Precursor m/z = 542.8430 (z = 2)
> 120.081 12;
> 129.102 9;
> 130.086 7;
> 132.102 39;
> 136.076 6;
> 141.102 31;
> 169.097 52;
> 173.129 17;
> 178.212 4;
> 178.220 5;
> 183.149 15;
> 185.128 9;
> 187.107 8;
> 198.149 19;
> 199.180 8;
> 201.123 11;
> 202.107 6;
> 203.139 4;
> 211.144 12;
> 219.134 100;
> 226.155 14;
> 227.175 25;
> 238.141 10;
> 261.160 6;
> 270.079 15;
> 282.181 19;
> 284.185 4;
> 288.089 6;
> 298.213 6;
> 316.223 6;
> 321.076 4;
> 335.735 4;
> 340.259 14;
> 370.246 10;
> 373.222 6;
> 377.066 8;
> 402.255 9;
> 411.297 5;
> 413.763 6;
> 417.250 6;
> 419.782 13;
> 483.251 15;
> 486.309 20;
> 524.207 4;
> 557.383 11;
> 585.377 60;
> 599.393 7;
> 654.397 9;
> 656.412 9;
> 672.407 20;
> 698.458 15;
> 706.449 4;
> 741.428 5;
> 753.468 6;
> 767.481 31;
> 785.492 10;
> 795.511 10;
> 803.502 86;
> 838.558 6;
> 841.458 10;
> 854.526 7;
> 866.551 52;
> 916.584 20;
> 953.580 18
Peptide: APLPKFLVSL
Conf.: 0.99
Theoretical neutral mass: 1083.6692 Da
Matched intensity: 66%
Cleavages seen: 7 of 9
Protein: Apolipoprotein F (APOF, Q13790)
Species: Homo sapiens
Fragment annotation:
120.081: immonium F
132.102: y1
141.102: a2
169.097: b2
183.149: internal PL-CO
187.107: internal VS
201.123: y2-H2O
211.144: internal PL
219.134: y2
226.155: internal PK
261.160: internal FL
282.181: b3
373.222: internal PKF
402.255: y7++
486.309: internal LPKF
585.377: internal PKFLV
654.397: b6
672.407: internal PKFLVS
706.449: y6
767.481: b7
785.492: y7-H2O
803.502: y7
838.558: a8
866.551: b8
916.584: y8
953.580: b9

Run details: The sample originates from Homo sapiens. The sample: extract: HLA-I bound peptides (immunoprecipitation). There was no protease digestion in this experiment. Instrument: Orbitrap Fusion Lumos, HCD.